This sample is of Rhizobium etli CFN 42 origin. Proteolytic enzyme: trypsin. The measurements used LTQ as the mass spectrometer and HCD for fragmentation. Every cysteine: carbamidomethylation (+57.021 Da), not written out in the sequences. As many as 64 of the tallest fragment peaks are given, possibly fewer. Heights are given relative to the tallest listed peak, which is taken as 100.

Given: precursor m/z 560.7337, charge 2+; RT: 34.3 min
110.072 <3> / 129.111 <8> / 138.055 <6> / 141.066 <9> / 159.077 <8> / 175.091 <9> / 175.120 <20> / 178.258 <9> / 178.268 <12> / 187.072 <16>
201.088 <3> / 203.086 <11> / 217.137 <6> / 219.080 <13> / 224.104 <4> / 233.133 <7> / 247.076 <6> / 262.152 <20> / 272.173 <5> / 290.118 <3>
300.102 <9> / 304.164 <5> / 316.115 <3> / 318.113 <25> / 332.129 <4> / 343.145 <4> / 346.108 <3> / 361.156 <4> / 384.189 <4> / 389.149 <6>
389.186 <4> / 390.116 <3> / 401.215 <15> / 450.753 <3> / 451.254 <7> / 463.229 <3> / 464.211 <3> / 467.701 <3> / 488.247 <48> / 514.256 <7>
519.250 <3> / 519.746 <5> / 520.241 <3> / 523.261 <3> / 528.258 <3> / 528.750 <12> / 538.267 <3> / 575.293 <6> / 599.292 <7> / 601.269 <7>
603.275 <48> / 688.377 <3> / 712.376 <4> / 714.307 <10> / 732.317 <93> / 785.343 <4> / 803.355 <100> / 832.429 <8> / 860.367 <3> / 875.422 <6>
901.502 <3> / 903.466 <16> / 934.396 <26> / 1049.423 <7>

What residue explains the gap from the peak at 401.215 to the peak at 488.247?
The two peaks differ by 87.032; this matches serine (S), residue mass 87.032.

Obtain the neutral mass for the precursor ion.
Evaluating 2 × (m/z − 1.00728) gives 1119.453 Da.

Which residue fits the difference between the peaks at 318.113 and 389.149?
The gap equals 71.036 and corresponds to alanine (A), which has a residue mass of 71.037.

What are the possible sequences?
ADMAEDSPER
Certainty: 99%
Close rivals: n/a

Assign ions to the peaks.
803.36 y7, 732.32 y6, 488.25 y4, 603.28 y5, 934.40 y8, 318.11 b3, 175.12 y1, 187.07 b2, 401.22 y3, 219.08 int. DM-CO, 203.09 int. MA, 714.31 y6-H2O, 300.10 b3-H2O, 175.09 int. MA-CO, 159.08 a2, 1049.42 y9, 247.08 int. DM, 389.15 b4, 304.16 y2, 361.16 a4, 332.13 int. MAE, 384.19 y3-NH3, 785.34 y7-H2O, 316.12 int. AED, 467.70 y8 2+, 201.09 int. AE, 290.12 a3

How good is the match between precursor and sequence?
The calculated value is m/z 560.7324, and the resulting error is +2.3 ppm.

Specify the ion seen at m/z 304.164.
The annotation at m/z 304.164 is y2, which stands for the last 2 residues (ER), charge 1+.

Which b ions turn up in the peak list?
b2, b3 and b4.